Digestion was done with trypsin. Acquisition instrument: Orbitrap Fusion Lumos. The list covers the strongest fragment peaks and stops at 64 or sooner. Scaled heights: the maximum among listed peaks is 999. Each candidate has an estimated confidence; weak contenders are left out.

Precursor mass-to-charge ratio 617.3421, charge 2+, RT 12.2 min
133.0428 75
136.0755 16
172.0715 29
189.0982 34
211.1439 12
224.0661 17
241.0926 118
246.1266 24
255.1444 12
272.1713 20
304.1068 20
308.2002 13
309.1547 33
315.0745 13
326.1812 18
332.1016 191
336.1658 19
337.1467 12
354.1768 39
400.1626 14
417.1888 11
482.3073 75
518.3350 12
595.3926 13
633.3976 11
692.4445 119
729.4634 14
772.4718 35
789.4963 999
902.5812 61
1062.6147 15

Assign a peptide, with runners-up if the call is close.
GNC(+57.02)LPPLPLPR
P(correct): 99%

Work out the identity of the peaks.
133.0428,immonium C(cam)
172.0715,b2+
211.1439,internal LP
255.1444,y2-NH3+
272.1713,y2+
304.1068,a3+
315.0745,b3-NH3+
332.1016,b3+
482.3073,y4+
518.3350,internal PPLPL
595.3926,y5+
692.4445,y6+
772.4718,y7-NH3+
789.4963,y7+
902.5812,y8+
1062.6147,y9+

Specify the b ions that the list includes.
b2 and b3.

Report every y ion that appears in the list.
y2, y4, y5, y6, y7, y8 and y9.